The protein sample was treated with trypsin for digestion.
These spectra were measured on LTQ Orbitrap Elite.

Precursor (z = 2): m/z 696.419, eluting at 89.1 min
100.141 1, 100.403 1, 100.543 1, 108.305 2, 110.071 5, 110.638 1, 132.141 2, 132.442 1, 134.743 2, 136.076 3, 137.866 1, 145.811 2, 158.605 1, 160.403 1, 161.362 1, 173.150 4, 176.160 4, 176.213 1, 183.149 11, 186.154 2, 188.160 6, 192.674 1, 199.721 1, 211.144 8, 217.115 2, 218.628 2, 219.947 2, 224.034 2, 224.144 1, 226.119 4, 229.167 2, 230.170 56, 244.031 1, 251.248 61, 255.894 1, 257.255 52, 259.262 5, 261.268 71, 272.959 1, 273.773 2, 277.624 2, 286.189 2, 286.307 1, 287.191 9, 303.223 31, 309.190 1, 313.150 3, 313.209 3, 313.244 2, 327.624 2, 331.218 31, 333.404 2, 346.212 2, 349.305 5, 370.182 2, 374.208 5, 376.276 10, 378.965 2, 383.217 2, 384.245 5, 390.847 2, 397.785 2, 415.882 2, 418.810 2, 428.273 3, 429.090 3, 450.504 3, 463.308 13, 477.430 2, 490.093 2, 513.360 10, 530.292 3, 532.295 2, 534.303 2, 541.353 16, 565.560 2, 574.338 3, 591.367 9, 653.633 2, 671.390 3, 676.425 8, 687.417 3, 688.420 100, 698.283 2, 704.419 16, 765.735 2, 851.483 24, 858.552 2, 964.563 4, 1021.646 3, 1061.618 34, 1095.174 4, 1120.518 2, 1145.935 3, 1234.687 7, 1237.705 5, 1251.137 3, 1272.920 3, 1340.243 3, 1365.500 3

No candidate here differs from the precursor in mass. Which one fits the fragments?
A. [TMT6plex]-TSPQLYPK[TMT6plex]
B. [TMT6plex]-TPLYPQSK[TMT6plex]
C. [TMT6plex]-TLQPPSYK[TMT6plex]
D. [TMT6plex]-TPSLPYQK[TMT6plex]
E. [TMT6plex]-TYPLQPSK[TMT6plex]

Answer: B
Per candidate, the matched b and y ions number 3 for A, 11 for B, 3 for C, 5 for D and 6 for E.

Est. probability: 99%
Peak annotations: {"136.076": "imm. Y", "183.149": "int PL-CO", "211.144": "int PL", "226.119": "int PQ", "230.170": "whole tag", "303.223": "a1+", "313.150": "int PQS", "331.218": "b1+", "374.208": "int PLY", "376.276": "y1+", "428.273": "b2+", "463.308": "y2+", "513.360": "a3+", "541.353": "b3+", "574.338": "y3-NH3+", "591.367": "y3+", "671.390": "y4-NH3+", "676.425": "a4+", "687.417": "parent-H2O++", "688.420": "y4+", "704.419": "b4+", "851.483": "y5+", "964.563": "y6+", "1061.618": "y7+"}